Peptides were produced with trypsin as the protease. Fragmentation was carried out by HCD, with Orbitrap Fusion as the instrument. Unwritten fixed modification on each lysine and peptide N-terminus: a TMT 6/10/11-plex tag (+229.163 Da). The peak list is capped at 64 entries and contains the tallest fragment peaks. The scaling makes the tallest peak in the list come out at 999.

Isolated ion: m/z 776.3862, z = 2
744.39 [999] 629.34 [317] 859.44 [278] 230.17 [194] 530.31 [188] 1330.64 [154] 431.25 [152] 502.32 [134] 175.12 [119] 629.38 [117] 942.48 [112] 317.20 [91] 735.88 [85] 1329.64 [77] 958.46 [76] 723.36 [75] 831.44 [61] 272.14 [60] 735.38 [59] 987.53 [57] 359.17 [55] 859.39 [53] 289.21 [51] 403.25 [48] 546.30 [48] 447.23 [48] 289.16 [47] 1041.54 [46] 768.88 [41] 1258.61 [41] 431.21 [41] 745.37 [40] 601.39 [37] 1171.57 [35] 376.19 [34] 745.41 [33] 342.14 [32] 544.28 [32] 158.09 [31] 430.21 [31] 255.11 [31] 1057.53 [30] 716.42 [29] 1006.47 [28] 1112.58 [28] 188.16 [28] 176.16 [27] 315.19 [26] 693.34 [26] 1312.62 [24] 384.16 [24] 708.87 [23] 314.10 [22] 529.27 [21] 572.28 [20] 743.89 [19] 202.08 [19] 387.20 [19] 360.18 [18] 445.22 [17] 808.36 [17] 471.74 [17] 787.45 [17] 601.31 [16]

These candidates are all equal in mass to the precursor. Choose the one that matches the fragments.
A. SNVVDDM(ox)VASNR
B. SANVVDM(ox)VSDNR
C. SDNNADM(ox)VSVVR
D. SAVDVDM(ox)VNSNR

A

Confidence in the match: very high, 99%
Assigned peaks: y1+ = 175.12; y2+ = 289.16; y3+ = 376.19; y4+ = 447.23; y5+ = 546.30; y6+ = 693.34; y7+ = 808.36; b1+ = 317.20; b2+ = 431.25; b3+ = 530.31; b4+ = 629.38; b6+ = 859.44; b7+ = 1006.47; y1-NH3+ = 158.09; y2-NH3+ = 272.14; y3-NH3+ = 359.17; y4-NH3+ = 430.21; y5-NH3+ = 529.27; y6-CH4SO+ = 629.34; y8-CH4SO+ = 859.39; y9-CH4SO+ = 958.46; y10-CH4SO+ = 1057.53; y11-CH4SO+ = 1171.57; b7-CH4SO+ = 942.48; b8-CH4SO+ = 1041.54; b9-CH4SO+ = 1112.58; a1+ = 289.21; a2+ = 403.25; a3+ = 502.32; a4+ = 601.39; a6+ = 831.44; prec-CH4SO++ = 744.39; intact tag = 230.17